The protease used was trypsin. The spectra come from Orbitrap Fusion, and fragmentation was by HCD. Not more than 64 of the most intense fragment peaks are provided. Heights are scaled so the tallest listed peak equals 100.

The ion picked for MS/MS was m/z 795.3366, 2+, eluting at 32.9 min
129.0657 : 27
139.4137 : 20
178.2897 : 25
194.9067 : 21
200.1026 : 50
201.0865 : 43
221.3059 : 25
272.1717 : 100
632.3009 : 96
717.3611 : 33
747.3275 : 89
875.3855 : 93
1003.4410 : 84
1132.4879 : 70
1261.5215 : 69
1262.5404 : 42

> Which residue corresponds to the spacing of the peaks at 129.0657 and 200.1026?
Taking the difference yields 71.0369, in agreement with alanine (A), residue mass 71.0371.

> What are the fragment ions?
129.07 = b2 | 200.10 = b3 | 201.09 = int AE | 272.17 = y2 | 632.30 = y6 | 747.33 = y7 | 875.39 = y8 | 1003.44 = y9 | 1132.49 = y10 | 1261.52 = y11

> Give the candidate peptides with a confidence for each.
{"GAAEEEQQDSGSEPR": "confident, 99%"}

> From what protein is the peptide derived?
Probable ATP-dependent RNA helicase DDX41 (DDX41, Q9UJV9), residues 57 to 71.

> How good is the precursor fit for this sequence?
Since the calculated m/z is 795.3373, the error works out to -0.9 ppm.

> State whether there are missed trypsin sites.
Missed sites: 0.

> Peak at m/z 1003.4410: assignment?
At m/z 1003.4410: y9, corresponding to the last 9 residues (QQDSGSEPR), charge 1+.